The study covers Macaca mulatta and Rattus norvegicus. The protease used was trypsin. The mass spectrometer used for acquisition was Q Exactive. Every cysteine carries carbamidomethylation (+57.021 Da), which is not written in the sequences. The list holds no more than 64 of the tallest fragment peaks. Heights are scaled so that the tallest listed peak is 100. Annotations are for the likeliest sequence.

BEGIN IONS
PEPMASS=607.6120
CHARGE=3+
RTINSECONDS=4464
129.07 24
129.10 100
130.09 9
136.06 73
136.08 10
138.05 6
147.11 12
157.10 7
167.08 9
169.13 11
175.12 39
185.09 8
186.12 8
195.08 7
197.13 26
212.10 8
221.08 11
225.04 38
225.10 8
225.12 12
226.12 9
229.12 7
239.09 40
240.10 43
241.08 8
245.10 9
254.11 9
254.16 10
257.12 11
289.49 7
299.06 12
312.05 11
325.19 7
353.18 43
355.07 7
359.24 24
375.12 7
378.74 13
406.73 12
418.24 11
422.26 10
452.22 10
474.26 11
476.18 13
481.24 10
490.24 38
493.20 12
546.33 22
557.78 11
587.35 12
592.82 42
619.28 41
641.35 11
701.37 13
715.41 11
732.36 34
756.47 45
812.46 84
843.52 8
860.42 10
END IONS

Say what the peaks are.
ion	m/z
y1	175.12
PGA internal	226.12
b2-H2O	240.10
b2-NH3	241.08
y3	359.24
y8++	406.73
y4	474.26
y5	587.35
y11++	592.82
y12++	641.35
y7	715.41
y8	812.46

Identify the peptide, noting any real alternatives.
EQDS[Phospho]PPM[Oxidation]KPGALDAIR (near certain, 99%)

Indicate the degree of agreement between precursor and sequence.
The calculated m/z equals 607.6131; accordingly, the error equals -1.9 ppm.

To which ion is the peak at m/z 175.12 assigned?
At m/z 175.12: y1, corresponding to the last residue (R), charge 1+.

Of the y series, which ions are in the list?
y1, y3, y4, y5, y7, y8, y11 and y12.

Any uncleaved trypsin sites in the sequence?
Missed cleavages: none.